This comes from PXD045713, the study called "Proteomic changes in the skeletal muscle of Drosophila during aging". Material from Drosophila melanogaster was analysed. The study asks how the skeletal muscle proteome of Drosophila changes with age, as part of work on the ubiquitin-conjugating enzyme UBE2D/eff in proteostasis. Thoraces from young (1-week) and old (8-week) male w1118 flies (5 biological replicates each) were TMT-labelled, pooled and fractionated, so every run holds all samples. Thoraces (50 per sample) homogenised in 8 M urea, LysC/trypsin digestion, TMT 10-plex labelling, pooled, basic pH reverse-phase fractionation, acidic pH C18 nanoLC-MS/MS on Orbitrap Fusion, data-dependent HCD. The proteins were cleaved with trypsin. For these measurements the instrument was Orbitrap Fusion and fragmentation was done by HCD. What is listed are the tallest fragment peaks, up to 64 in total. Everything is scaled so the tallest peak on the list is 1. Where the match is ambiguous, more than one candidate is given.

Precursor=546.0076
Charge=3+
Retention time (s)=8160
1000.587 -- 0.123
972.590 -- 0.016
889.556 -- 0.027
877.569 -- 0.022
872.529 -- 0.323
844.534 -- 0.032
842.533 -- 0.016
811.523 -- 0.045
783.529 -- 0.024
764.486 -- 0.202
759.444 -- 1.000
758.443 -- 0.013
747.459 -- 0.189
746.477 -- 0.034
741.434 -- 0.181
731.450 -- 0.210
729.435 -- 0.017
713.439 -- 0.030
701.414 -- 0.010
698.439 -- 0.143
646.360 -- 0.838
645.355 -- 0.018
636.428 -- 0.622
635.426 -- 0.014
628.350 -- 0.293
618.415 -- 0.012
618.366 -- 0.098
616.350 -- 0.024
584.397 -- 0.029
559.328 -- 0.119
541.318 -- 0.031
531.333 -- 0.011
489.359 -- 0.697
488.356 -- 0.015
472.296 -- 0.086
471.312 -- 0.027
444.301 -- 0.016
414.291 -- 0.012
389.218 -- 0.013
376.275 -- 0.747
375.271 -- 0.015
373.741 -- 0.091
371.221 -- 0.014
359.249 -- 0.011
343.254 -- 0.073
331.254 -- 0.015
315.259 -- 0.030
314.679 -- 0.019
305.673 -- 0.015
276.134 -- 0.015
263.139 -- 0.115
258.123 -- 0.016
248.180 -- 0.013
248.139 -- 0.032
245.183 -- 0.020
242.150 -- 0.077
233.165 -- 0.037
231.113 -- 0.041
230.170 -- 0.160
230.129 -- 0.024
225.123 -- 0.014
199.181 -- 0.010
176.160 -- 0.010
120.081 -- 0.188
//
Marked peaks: 376.275 y1, 489.359 y2, 245.183 y2 2+, 636.428 y3, 764.486 y4, 877.569 y5, 343.254 b1, 472.296 b2, 559.328 b3, 646.360 b4, 759.444 b5, 872.529 b6, 1000.587 b7, 359.249 y1-NH3, 618.415 y3-H2O, 746.477 y4-H2O, 747.459 y4-NH3, 541.318 b3-H2O, 628.350 b4-H2O, 741.434 b5-H2O, 315.259 a1, 444.301 a2, 531.333 a3, 618.366 a4, 731.450 a5, 844.534 a6, 972.590 a7, 242.150 internal LQ, 248.139 internal QF-CO, 276.134 internal QF, 389.218 internal LQF, 120.081 imm F, 230.170 tag ion
Candidate: [TMT6plex]-IESSLLQFLK[TMT6plex] [0.99]
Modifications: a TMT 6/10/11-plex tag on the N-terminus and a TMT 6/10/11-plex tag on K10; Calculated mass: 1635.0013 Da; Error: -0.2 ppm; Share of listed intensity explained: 88%; Bonds covered: 9 of 9; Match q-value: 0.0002; Measured neutral mass: 1635.001 Da